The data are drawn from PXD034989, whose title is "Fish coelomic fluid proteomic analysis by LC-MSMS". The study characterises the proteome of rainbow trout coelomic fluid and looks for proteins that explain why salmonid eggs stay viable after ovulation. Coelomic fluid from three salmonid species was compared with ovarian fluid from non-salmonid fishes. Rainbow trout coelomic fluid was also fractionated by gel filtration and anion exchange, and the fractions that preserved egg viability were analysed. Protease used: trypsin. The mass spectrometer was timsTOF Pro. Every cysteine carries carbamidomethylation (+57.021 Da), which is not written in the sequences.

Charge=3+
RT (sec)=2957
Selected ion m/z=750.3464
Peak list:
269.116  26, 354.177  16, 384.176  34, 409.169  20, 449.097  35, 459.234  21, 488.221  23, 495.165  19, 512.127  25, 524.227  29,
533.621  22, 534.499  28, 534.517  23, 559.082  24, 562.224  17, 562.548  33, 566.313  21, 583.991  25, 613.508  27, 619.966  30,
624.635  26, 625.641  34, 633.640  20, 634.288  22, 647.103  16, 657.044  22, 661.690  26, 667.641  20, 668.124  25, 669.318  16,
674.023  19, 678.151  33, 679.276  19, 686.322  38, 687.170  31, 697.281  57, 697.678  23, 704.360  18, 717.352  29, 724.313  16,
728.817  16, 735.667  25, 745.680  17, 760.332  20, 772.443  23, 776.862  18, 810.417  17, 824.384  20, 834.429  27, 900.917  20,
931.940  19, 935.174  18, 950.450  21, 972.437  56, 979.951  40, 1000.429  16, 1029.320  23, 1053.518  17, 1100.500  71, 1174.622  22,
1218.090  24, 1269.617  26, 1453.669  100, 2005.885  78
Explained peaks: [(354.18, "PAGQ internal"), (634.29, "y11-18(2+)"), (679.28, "b6-18"), (697.28, "b6"), (776.86, "y14(2+)"), (950.45, "y17(2+)"), (972.44, "y7"), (1100.50, "y9"), (1453.67, "y13")]
Candidates, best first:
- YEGSM(+15.99)IVPAGQGADYEDFKR (prob. 90%)
Calculated monoisotopic mass: 2248.0106 Da | Mass error: +3.0 ppm | Protein: Coactosin-like protein (cotl1, A0A8C9ZDI7) | Residues: 31-50 | Measured neutral mass: 2248.017 Da | Residues whose order the peaks leave open: Y1-G3, S4-I6, P8-Q11, G12-A13, D14-R20